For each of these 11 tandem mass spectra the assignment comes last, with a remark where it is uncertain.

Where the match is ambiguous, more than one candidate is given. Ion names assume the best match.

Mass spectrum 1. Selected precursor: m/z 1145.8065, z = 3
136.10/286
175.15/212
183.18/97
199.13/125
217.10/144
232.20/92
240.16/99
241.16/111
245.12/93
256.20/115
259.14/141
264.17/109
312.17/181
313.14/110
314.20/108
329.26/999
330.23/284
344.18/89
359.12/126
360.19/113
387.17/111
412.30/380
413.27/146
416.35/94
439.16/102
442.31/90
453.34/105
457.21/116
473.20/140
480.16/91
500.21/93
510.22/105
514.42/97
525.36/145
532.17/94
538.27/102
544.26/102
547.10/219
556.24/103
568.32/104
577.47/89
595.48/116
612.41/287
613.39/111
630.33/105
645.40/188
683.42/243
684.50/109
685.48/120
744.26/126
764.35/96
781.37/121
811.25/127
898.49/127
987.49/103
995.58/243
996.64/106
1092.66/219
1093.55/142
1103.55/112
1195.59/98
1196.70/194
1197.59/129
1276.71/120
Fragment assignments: nothing assigned
Call: no reliable match

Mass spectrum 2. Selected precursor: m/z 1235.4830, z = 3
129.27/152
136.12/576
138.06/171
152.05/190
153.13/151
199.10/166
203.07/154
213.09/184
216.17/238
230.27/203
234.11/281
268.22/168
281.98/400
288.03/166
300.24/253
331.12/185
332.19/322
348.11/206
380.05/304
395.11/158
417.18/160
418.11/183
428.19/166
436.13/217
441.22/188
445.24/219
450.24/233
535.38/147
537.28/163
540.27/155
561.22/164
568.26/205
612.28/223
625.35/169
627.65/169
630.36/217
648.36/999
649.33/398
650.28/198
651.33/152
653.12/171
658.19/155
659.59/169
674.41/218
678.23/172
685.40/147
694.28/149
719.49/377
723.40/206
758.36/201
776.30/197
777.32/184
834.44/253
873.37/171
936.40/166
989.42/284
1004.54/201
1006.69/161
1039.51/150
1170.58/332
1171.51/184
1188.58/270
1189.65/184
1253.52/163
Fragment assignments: nothing assigned
Call: unassigned

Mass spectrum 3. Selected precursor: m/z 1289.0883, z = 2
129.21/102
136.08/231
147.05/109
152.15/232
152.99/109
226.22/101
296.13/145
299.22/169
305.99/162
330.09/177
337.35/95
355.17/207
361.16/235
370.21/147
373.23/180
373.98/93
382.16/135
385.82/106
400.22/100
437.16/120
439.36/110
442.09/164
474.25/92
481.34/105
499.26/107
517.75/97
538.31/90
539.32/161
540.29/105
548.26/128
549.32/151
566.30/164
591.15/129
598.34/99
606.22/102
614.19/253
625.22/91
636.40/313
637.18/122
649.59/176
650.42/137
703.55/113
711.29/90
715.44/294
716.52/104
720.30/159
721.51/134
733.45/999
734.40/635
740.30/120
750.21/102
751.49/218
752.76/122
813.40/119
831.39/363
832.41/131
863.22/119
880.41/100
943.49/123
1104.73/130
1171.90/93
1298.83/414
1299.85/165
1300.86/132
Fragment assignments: nothing assigned
Call: no peptide assigned

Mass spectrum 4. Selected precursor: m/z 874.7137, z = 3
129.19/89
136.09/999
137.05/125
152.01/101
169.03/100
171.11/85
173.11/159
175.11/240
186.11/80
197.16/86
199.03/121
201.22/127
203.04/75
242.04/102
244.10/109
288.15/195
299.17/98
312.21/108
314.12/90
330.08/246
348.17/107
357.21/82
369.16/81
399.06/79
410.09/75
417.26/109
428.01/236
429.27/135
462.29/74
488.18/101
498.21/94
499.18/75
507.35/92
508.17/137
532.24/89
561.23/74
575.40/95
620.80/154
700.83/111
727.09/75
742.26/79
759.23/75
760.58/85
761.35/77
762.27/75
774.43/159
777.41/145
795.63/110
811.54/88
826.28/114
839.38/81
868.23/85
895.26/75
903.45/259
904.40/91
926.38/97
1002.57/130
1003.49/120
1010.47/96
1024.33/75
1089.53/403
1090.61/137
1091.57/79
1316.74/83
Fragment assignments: nothing assigned
Call: no confident match

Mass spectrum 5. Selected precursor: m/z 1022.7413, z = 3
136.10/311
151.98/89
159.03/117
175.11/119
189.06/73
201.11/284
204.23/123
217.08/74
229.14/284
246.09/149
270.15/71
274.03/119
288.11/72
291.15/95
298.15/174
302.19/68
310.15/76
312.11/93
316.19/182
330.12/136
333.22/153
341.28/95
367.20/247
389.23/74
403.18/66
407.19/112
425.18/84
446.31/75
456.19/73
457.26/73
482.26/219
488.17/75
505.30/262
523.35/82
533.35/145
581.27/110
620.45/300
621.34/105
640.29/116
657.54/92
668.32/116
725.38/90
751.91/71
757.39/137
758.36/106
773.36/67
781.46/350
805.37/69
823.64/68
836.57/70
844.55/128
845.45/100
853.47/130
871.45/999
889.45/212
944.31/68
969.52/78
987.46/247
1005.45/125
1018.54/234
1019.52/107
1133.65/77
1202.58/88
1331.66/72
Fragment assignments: nothing assigned
Call: unknown

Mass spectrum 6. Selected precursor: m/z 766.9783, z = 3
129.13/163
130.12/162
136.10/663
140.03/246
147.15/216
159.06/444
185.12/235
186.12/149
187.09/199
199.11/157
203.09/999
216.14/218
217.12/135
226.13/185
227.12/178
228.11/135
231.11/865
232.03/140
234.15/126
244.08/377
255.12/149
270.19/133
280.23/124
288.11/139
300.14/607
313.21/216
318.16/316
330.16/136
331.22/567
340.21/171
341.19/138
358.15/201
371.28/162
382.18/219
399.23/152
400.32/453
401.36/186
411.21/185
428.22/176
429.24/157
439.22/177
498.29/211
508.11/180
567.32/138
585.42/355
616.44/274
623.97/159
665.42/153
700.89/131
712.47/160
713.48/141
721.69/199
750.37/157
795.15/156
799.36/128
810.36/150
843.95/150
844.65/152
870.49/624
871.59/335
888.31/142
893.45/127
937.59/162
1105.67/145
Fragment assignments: {"147.15": "y1 +K", "234.15": "y2 +S", "331.22": "y3 +P", "498.29": "y4 +S[+79.9663]", "810.36": "y7 +PSK", "231.11": "b2 +TE", "318.16": "b3 +S", "129.13": "y1-H2O", "216.14": "y2-H2O", "313.21": "y3-H2O", "400.32": "y4-H3PO4", "712.47": "y7-H3PO4", "665.42": "y12-H3PO4^2", "300.14": "b3-H2O", "399.23": "b4-H2O", "203.09": "a2"}
Call: TESVTSGPLS[+79.9663]PEGS[+79.9663]PSKS[+79.9663]PSK - likely, 70% / TESVTS[+79.9663]GPLS[+79.9663]PEGSPSKS[+79.9663]PSK - long shot, 5% / none of these - long shot, 25%
Localization is not certain.

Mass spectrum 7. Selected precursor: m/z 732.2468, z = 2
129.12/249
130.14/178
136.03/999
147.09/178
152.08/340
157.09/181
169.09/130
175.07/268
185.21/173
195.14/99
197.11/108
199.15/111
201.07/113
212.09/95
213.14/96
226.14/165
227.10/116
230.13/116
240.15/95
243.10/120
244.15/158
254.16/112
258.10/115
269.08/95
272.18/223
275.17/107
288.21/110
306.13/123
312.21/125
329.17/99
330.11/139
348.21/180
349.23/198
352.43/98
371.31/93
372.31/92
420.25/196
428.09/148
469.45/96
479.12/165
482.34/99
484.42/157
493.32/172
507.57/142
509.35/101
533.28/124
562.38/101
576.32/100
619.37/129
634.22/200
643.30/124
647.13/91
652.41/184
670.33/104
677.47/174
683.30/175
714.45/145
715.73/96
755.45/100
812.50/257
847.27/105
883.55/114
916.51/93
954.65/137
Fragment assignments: {"175.07": "y1 +R", "349.23": "y3 +SS", "420.25": "y4 +A", "533.28": "y5 +I", "677.47": "y7 +GS", "185.21": "b2 +SP", "244.15": "y2-H2O", "254.16": "b3-H3PO4", "157.09": "a2 or y1-H2O", "683.30": "precursor-H3PO4^2"}
Call: SPS[+79.9663]S[+79.9663]S[+79.9663]TGSIASSR - long shot, 30% / SPS[+79.9663]S[+79.9663]ST[+79.9663]GSIASSR - long shot, 15% / S[+79.9663]PSS[+79.9663]S[+79.9663]TGSIASSR - long shot, 15% / S[+79.9663]PSS[+79.9663]ST[+79.9663]GSIASSR - long shot, 10% / none of these - long shot, 30%
Localization is not certain.

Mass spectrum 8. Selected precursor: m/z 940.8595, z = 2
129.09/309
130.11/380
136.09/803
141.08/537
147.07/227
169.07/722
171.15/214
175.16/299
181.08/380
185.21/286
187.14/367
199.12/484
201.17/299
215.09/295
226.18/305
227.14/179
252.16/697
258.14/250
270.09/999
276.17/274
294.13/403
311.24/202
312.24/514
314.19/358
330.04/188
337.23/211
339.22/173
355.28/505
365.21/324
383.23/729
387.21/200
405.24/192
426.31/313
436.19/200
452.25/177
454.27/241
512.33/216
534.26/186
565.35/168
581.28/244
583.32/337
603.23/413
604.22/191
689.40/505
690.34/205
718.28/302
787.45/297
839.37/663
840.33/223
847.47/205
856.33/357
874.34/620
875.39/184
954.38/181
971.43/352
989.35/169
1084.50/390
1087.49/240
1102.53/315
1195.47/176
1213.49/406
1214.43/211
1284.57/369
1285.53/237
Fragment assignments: {"147.07": "y1 +K", "276.17": "y2 +E", "405.24": "y3 +E", "534.26": "y4 +E", "169.07": "b2 +AP", "270.09": "b3 +T", "383.23": "b4 +L", "454.27": "b5 +A", "583.32": "b6 +E", "129.09": "y1-H2O", "258.14": "y2-H2O", "387.21": "y3-H2O", "603.23": "y5-H3PO4", "718.28": "y6-H3PO4", "1087.49": "y9-H3PO4", "252.16": "b3-H2O", "365.21": "b4-H2O", "436.19": "b5-H2O", "565.35": "b6-H2O", "141.08": "a2", "604.22": "y5-H3PO4+i"}
Call: APTLAELDS[+79.9663]SDS[+79.9663]EEEK - toss-up, 55% / APTLAELDSS[+79.9663]DS[+79.9663]EEEK - long shot, 30% / APTLAELDS[+79.9663]S[+79.9663]DSEEEK - long shot, 15%
Localization is not certain.

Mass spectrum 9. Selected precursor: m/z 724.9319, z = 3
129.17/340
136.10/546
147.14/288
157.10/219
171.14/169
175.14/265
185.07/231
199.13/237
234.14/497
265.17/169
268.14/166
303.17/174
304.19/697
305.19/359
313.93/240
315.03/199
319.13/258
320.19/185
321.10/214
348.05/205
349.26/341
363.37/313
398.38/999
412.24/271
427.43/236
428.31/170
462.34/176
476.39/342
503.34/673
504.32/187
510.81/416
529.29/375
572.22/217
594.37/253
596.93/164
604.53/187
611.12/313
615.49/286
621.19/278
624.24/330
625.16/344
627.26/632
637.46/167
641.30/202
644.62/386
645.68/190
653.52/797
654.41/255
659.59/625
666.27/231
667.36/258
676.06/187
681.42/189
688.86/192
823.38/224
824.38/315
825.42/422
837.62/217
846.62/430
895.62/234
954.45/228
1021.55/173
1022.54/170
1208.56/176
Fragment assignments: {"147.14": "y1 +K", "234.14": "y2 +S", "503.34": "y5 +PTA", "265.17": "b2 +S[+79.9663]P", "363.37": "b5^2 +HRS[+79.9663]", "644.62": "b10^2", "129.17": "y1-H2O", "572.22": "y6-H3PO4", "667.36": "y12-H2O^2", "837.62": "y15-H3PO4^2", "304.19": "b3-H3PO4", "823.38": "b7-H3PO4", "476.39": "b8-H3PO4^2", "676.06": "y13-H3PO4^2 or y12^2", "504.32": "y5+i"}
Call: S[+79.9663]PHRS[+79.9663]PVQS[+79.9663]AESS[+79.9663]PTASK - likely, 70% / S[+79.9663]PHRS[+79.9663]PVQSAES[+79.9663]S[+79.9663]PTASK - long shot, 20% / S[+79.9663]PHRS[+79.9663]PVQS[+79.9663]AES[+79.9663]SPTASK - long shot, 10%
Localization is not certain.

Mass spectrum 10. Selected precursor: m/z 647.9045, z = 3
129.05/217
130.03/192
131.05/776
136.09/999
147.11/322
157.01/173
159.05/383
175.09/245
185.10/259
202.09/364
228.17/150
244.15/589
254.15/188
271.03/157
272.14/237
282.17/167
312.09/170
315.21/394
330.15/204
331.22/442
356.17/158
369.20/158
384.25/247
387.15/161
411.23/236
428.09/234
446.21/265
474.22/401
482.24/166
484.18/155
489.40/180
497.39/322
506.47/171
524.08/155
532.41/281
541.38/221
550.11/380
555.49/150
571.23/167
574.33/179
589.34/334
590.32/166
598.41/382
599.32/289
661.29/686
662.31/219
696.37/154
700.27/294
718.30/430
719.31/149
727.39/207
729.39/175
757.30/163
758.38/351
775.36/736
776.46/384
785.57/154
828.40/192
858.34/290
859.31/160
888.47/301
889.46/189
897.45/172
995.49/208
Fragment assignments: {"147.11": "y1 +K", "244.15": "y2 +P", "331.22": "y3 +S", "446.21": "y4 +D", "574.33": "y5 +Q", "661.29": "y6 +S", "775.36": "y7 +N", "888.47": "y8 +L", "159.05": "b2 +SA", "228.17": "b3-H3PO4", "315.21": "b4-H3PO4", "131.05": "a2", "757.30": "y7-H2O or b14-H3PO4^2", "662.31": "y6+i", "776.46": "y7+i", "889.46": "y8+i"}
Call: SAS[+79.9663]SDT[+79.9663]SEELNSQDSPK - long shot, 25% / SAS[+79.9663]SDTS[+79.9663]EELNSQDSPK - long shot, 20% / SAS[+79.9663]S[+79.9663]DTSEELNSQDSPK - long shot, 15% / SASS[+79.9663]DTS[+79.9663]EELNSQDSPK - long shot, 10% / none of these - long shot, 30%
Localization is not certain.

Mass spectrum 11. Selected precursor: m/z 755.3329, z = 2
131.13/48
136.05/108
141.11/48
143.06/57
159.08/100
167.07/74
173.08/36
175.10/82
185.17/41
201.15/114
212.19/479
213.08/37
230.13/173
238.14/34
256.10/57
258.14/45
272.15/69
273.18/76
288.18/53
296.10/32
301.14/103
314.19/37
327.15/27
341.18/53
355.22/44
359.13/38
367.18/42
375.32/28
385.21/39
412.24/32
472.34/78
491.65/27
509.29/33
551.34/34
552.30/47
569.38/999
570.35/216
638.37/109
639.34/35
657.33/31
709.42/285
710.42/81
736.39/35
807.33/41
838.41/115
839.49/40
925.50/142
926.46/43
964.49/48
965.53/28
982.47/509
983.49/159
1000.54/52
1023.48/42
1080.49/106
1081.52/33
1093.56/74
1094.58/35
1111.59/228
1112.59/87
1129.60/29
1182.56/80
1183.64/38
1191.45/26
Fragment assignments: {"175.10": "y1 +R", "288.18": "y2 +L", "375.32": "y3 +S", "472.34": "y4 +P", "569.38": "y5 +P", "736.39": "y6 +S[+79.9663]", "807.33": "y7 +A", "1023.48": "y9 +SE", "1080.49": "y10 +G", "159.08": "b2 +AS", "230.13": "b3 +A", "301.14": "b4 +A", "551.34": "y5-H2O", "552.30": "y5-NH3", "638.37": "y6-H3PO4", "709.42": "y7-H3PO4", "355.22": "y7-H3PO4^2", "838.41": "y8-H3PO4", "925.50": "y9-H3PO4", "982.47": "y10-H3PO4", "1111.59": "y11-H3PO4", "1191.45": "y11-H2O", "1182.56": "y12-H3PO4", "141.11": "b2-H2O", "212.19": "b3-H2O", "412.24": "b5-H2O", "131.13": "a2", "273.18": "a4", "570.35": "y5+i", "639.34": "y6-H3PO4+i", "710.42": "y7-H3PO4+i", "839.49": "y8-H3PO4+i", "926.46": "y9-H3PO4+i", "983.49": "y10-H3PO4+i", "1081.52": "y10+i", "1112.59": "y11-H3PO4+i", "1183.64": "y12-H3PO4+i"}
Call: ASAAEGSEAS[+79.9663]PPSLR - near certain, 99%
Elemental formula: C58H97N18O27P | Monoisotopic mass: 1508.6508 Da

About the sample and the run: Material from Mus musculus was analysed. The instrument was Orbitrap Fusion Lumos. MS2 resolution: low (0.5 m/z tolerance).